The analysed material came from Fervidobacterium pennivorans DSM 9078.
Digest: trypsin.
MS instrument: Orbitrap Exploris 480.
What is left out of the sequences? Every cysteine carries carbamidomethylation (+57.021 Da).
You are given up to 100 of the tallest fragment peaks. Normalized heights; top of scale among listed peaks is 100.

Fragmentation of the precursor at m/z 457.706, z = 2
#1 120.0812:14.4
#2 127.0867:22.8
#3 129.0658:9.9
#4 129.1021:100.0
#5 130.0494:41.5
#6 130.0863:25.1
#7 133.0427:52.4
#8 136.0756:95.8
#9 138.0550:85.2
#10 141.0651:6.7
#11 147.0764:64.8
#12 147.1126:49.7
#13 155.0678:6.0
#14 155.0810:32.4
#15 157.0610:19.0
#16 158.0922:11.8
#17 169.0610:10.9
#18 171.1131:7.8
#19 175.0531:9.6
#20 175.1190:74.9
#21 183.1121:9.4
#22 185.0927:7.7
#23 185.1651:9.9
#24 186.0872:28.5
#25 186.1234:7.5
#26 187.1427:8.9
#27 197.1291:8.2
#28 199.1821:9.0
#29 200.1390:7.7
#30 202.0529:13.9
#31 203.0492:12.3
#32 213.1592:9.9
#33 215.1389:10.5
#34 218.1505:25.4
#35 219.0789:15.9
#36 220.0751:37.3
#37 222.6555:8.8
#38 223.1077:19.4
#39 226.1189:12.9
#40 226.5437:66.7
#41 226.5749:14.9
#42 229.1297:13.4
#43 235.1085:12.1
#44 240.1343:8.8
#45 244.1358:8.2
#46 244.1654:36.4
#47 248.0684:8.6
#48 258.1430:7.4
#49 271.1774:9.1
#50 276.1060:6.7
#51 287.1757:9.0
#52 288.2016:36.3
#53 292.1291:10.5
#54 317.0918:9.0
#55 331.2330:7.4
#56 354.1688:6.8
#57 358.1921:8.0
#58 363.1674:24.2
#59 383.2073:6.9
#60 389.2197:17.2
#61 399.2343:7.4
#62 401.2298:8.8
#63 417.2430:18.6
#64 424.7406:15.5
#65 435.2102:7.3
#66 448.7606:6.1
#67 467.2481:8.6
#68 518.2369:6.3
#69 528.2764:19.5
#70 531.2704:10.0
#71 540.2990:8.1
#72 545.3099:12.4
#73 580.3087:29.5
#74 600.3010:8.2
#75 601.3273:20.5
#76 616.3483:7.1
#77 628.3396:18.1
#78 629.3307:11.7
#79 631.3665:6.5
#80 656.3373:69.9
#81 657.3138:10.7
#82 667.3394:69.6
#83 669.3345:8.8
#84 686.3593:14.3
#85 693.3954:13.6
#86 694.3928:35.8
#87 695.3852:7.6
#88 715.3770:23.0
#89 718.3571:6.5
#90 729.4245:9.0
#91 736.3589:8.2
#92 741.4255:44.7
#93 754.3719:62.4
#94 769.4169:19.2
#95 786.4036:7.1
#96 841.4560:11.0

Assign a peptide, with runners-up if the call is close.
* CSSYEIR (very high)

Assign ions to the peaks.
* 175.1190 = y1
* 288.2016 = y2
* 417.2430 = y3
* 580.3087 = y4
* 667.3394 = y5
* 754.3719 = y6
* 248.0684 = b2
* 158.0922 = y1-NH3
* 271.1774 = y2-NH3
* 399.2343 = y3-H2O
* 736.3589 = y6-H2O
* 317.0918 = b3-H2O
* 133.0427 = a1
* 220.0751 = a2
* 136.0756 = imm. Y

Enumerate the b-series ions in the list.
b2.

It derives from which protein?
Mg chelatase-related protein (Ferpe_0865, H9UBT6), residues 358 to 364.

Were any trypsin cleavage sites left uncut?
No missed cleavages.